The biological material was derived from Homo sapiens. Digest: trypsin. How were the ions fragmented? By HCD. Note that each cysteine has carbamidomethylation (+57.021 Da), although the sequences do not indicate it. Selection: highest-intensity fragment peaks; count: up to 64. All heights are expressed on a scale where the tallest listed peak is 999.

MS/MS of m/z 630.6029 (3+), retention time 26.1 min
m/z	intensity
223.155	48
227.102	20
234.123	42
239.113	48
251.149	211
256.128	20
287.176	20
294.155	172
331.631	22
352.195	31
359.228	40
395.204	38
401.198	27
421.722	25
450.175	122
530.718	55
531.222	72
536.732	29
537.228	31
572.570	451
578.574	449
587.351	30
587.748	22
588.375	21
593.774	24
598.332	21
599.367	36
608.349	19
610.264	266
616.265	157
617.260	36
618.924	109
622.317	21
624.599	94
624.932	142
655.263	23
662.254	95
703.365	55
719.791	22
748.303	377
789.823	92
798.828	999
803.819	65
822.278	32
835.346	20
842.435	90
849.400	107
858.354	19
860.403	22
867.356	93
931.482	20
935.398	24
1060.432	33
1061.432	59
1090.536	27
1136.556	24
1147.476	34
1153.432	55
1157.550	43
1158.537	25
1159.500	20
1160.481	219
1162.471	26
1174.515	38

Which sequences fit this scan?
  [Carbamyl]-IHTGERPYACPDCDR, very strong

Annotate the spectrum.
239.11	internal HT
294.16	b2
331.63	y5^2
395.20	b3
450.18	y3
578.57	y14^3
624.60	parent-H2O^3
624.93	parent-NH3^3
662.25	y5
719.79	y11^2
748.30	y12^2
789.82	y13-H2O^2
798.83	y13^2
822.28	y6
867.36	y14^2
1153.43	y9